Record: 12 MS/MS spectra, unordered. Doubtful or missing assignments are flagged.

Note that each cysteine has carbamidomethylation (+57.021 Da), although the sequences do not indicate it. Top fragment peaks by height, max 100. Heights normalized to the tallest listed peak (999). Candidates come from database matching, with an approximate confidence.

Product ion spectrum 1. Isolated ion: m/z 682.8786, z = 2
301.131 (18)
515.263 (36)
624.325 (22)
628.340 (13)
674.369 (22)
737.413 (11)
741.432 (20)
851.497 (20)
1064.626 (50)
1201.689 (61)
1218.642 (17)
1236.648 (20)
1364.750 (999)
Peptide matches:
1. YHK(hib)LIWGPHK, 0.90
Chemical formula: C67H97N17O14
Calculated mass: 1363.7401 Da
Cleavages seen: 6 of 9
From protein: Protein transport protein Sec31A (Sec31a, Q3UPL0)
Location: 69-78
Organism: Mus musculus
Annotation: 301.13 = b2 | 515.26 = b3 | 624.33 = y5 | 628.34 = b4 | 674.37 = parent-NH3 2+ | 737.41 = y6 | 741.43 = b5 | 1064.63 = y8 | 1201.69 = y9 | 1218.64 = b9 | 1364.75 = parent

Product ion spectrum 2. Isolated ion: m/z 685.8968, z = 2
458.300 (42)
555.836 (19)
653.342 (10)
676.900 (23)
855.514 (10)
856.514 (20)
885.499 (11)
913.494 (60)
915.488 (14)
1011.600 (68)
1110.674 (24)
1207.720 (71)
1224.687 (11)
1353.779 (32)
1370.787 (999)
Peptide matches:
1. YPVGVHFLPK(hib)K, 0.90
Chemical formula: C68H103N15O15
Calculated mass: 1369.7758 Da
Cleavages seen: 7 of 10
Annotation: 458.30 = y3 | 555.84 = y9 2+ | 653.34 = b6 | 676.90 = parent-H2O 2+ | 855.51 = y6 | 885.50 = a8 | 913.49 = b8 | 1011.60 = y8 | 1110.67 = y9 | 1207.72 = y10 | 1224.69 = b10 | 1370.79 = parent

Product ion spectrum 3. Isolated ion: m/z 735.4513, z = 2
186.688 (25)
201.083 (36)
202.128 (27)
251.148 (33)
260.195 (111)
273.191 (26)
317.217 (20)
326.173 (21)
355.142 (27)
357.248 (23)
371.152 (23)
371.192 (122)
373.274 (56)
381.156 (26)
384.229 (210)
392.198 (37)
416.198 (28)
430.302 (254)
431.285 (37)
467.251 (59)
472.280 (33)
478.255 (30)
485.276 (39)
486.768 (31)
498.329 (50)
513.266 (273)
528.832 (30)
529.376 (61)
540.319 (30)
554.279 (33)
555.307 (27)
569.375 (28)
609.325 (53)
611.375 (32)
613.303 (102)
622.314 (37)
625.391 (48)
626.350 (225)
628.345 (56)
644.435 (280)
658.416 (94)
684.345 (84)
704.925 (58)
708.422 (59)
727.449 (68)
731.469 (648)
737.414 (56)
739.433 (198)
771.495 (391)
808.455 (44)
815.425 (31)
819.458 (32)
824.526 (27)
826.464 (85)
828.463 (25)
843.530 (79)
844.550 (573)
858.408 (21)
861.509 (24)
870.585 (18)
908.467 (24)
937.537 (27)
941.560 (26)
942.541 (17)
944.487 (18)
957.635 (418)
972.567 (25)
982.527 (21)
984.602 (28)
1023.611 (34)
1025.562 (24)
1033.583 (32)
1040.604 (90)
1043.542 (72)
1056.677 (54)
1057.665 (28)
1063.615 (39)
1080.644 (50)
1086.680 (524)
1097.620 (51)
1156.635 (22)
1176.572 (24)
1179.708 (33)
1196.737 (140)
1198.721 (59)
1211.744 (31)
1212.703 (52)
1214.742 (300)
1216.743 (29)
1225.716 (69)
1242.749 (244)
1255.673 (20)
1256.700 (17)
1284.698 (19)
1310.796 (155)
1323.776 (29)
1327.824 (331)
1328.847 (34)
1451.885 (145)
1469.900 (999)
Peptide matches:
1. AALQELLSK(hib)GLIK, 0.90
Chemical formula: C67H120N16O20
Calculated mass: 1468.8865 Da
Cleavages seen: 11 of 12
From protein: Small ribosomal subunit protein eS25 (Rps25, P62852)
Location: 86-98
Organism: Mus musculus
Annotation: 260.20 = y2 | 371.19 = int(LQE) | 373.27 = y3 | 384.23 = b4 | 430.30 = y4 | 472.28 = int(LSK(hib)G) | 498.33 = int(K(hib)GLI) | 513.27 = b5 | 540.32 = b10-H2O 2+ | 609.33 = b6-NH3 | 626.35 = b6 | 644.44 = y5 | 731.47 = y6 | 739.43 = b7 | 808.46 = b8-H2O | 826.46 = b8 | 844.55 = y7 | 957.64 = y8 | 1040.60 = b9 | 1086.68 = y9 | 1097.62 = b10 | 1196.74 = y10-H2O | 1214.74 = y10 | 1310.80 = y11-NH3 | 1323.78 = b12 | 1327.82 = y11 | 1469.90 = parent

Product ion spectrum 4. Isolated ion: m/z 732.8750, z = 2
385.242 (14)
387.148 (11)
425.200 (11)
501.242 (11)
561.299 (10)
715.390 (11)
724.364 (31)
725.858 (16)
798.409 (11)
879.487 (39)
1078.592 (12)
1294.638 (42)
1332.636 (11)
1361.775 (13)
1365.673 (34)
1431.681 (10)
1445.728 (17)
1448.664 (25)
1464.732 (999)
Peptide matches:
1. VAK(hib)EFHLEYDK, 0.40
Annotation: 385.24 = b3 | 425.20 = y3 | 798.41 = b6 | 1464.73 = parent

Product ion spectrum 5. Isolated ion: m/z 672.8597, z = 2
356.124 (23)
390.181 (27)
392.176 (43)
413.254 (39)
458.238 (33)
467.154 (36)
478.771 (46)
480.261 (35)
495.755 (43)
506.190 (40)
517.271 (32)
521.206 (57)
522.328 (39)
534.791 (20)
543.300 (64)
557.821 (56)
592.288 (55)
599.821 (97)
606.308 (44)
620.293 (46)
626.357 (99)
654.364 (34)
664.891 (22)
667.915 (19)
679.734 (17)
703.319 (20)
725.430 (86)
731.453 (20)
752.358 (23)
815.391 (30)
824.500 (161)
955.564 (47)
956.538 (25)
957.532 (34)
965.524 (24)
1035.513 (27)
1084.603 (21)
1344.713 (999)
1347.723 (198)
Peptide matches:
1. FNQMVVK(hib)HQK, 0.20
2. FNQMVVKHQK(hib), 0.20
The site of the modification is ambiguous.
Annotation for the leading candidate: 390.18 = b3 | 458.24 = b7-H2O 2+ | 592.29 = a5 | 620.29 = b5 | 626.36 = y4 | 725.43 = y5 | 824.50 = y6 | 1344.71 = parent

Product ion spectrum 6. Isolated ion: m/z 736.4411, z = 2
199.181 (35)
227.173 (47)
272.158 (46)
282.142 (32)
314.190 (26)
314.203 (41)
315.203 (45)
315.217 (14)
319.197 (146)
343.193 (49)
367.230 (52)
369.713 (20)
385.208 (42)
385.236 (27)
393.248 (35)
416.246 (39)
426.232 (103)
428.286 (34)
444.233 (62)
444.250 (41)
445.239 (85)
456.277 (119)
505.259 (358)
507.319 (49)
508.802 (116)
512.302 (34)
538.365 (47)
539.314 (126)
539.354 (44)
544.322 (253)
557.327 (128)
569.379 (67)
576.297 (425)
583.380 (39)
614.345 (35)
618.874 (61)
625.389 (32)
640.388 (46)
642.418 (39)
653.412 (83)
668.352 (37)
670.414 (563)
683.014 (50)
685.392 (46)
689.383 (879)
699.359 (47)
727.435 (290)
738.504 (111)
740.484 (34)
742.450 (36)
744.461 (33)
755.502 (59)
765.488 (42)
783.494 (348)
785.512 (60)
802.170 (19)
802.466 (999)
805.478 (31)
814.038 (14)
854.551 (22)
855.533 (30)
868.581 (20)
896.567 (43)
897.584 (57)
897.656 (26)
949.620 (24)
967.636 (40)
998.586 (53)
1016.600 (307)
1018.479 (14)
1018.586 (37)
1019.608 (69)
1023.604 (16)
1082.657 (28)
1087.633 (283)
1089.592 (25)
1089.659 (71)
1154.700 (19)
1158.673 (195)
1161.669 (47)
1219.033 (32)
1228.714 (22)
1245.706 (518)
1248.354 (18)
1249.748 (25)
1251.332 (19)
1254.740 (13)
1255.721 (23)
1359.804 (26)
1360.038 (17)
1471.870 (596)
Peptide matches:
1. LLSAAK(hib)ILADATAK, 0.90
Chemical formula: C66H118N16O21
Calculated mass: 1470.8657 Da
Cleavages seen: 11 of 13
From protein: Talin-1 (Tln1, P26039)
Location: 856-869
Organism: Mus musculus
Annotation: 199.18 = a2 | 227.17 = b2 | 272.16 = int(LSA) | 314.20 = b3 | 319.20 = y3 | 367.23 = b4-H2O | 428.29 = a5 | 456.28 = b5 | 505.26 = y5 | 508.80 = y9 2+ | 544.32 = y10 2+ | 576.30 = y6 | 614.35 = y12-H2O 2+ | 642.42 = a6 | 670.41 = b6 | 689.38 = y7 | 727.44 = parent-H2O 2+ | 755.50 = a7 | 765.49 = b7-H2O | 783.49 = b7 | 802.47 = y8 | 868.58 = a8 | 896.57 = b8 | 949.62 = b9-H2O | 998.59 = y9-H2O | 1016.60 = y9 | 1082.66 = b10 | 1087.63 = y10 | 1158.67 = y11 | 1245.71 = y12 | 1254.74 = b12 | 1471.87 = parent

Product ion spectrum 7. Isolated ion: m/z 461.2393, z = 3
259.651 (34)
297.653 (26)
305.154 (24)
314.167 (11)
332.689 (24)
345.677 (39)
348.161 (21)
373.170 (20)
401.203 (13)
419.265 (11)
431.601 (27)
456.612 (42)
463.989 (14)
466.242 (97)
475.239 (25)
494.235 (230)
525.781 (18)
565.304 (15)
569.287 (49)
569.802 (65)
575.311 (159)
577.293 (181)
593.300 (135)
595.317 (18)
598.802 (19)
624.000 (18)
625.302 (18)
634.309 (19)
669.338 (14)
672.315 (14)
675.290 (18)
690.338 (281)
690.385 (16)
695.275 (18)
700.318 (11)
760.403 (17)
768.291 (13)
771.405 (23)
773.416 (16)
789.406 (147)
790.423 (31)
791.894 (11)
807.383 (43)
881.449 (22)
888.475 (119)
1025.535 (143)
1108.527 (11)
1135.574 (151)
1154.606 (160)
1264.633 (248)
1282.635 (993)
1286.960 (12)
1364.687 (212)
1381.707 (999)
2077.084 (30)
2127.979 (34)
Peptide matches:
1. VEQHVVDGK(hib)ER, 0.80
Annotation: 259.65 = y3 2+ | 345.68 = y5 2+ | 401.20 = int(GK(hib)E) | 466.24 = a4 | 494.24 = b4 | 565.30 = a5 | 575.31 = y4 | 577.29 = y9 2+ | 593.30 = b5 | 690.34 = y5 | 771.41 = y6-H2O | 789.41 = y6 | 807.38 = b7 | 888.48 = y7 | 1025.54 = y8 | 1135.57 = y9-H2O | 1264.63 = y10-H2O | 1282.64 = y10 | 1381.71 = parent

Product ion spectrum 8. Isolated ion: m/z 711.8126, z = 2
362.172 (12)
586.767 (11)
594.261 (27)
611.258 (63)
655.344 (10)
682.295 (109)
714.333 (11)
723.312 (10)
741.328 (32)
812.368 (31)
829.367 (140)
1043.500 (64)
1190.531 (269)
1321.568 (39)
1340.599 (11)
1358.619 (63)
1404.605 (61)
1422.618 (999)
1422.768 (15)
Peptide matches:
1. TMM(ox)K(hib)FACFER, 0.90
Chemical formula: C61H95N15O18S3
Calculated mass: 1421.6142 Da
Cleavages seen: 6 of 9
From protein: Solute carrier family 25 member 3 (Slc25a3, Q8VEM8)
Location: 226-235
Organism: Mus musculus
Specificity: one end was not made by the enzyme
Annotation: 362.17 = int(M(ox)K(hib)) | 586.77 = y8-H2O 2+ | 594.26 = b4 | 611.26 = y4 | 682.30 = y5 | 723.31 = b5-H2O | 741.33 = b5 | 812.37 = b6 | 829.37 = y6 | 1043.50 = y7 | 1190.53 = y8 | 1321.57 = y9 | 1422.62 = parent

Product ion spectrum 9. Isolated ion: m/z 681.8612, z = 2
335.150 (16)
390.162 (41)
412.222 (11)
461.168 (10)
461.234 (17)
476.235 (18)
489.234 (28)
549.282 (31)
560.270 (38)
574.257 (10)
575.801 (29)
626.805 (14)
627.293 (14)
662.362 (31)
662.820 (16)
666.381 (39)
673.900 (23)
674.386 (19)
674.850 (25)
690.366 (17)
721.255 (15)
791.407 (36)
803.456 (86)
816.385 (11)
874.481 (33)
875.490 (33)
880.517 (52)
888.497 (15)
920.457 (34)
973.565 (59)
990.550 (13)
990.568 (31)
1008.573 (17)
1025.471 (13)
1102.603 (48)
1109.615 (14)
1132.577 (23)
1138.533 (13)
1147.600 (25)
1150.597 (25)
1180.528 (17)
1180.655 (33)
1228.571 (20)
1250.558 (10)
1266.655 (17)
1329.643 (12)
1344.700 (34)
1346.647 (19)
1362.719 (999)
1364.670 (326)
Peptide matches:
1. PYEVAIK(hib)EEAK, 0.40
Annotation: 390.16 = b3 | 476.24 = y4 | 489.23 = b4 | 560.27 = b5 | 690.37 = y5 | 803.46 = y6 | 874.48 = y7 | 875.49 = y7 iso1 | 973.57 = y8 | 1102.60 = y9 | 1362.72 = parent

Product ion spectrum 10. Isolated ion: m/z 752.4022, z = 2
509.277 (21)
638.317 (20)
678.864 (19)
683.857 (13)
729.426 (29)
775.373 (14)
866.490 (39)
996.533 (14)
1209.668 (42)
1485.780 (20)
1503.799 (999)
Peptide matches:
1. FFK(hib)EHALQELR, 0.40
Annotation: 509.28 = b3 | 638.32 = b4 | 678.86 = y10 2+ | 729.43 = y6 | 775.37 = b5 | 866.49 = y7 | 1209.67 = y9 | 1503.80 = parent

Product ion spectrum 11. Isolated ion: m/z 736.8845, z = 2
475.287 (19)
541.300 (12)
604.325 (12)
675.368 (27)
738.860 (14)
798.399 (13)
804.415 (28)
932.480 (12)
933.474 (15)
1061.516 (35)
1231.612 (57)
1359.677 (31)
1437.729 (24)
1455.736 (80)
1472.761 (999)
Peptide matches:
1. LQGLEQEAENK(hib)K, 0.85
Chemical formula: C62H105N17O24
Calculated mass: 1471.7518 Da
Cleavages seen: 8 of 11
From protein: Cingulin (Cgn, P59242)
Location: 931-942
Organism: Mus musculus
Annotation: 475.29 = y3 | 541.30 = b5 | 604.33 = y4 | 675.37 = y5 | 798.40 = b7 | 804.42 = y6 | 932.48 = y7 | 1061.52 = y8 | 1231.61 = y10 | 1359.68 = y11 | 1472.76 = parent

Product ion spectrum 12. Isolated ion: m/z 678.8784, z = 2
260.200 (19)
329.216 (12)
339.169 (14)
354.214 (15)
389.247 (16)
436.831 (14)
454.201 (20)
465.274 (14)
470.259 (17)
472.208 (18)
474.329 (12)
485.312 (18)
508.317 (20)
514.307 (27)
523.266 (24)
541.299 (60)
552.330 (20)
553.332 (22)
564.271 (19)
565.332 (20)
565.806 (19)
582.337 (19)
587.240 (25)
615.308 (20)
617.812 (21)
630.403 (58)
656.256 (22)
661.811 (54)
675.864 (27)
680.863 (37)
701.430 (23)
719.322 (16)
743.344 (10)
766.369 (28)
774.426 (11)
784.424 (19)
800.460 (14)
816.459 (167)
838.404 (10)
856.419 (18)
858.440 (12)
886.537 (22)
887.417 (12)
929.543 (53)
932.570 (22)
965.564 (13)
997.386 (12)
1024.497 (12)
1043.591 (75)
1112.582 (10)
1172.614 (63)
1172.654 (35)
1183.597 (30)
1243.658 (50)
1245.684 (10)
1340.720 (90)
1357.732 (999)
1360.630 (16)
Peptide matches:
1. LAENIDAQLK(hib)R, 0.90
Chemical formula: C58H101N17O20
Calculated mass: 1355.7409 Da
Cleavages seen: 8 of 10
From protein: Nuclear pore glycoprotein p62 (Nup62, Q63850)
Location: 440-450
Organism: Mus musculus
Annotation: 389.25 = y2 | 465.27 = y7 2+ | 485.31 = y3-NH3 | 541.30 = b5 | 630.40 = y4 | 701.43 = y5 | 816.46 = y6 | 838.40 = b8-NH3 | 929.54 = y7 | 1043.59 = y8 | 1172.61 = y9 | 1243.66 = y10

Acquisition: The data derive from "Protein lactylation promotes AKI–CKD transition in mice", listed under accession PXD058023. Source species: Mus musculus. The digest was prepared with trypsin. Instrument | timsTOF Pro. The software merged each recognised isotope cluster into one peak at charge 1.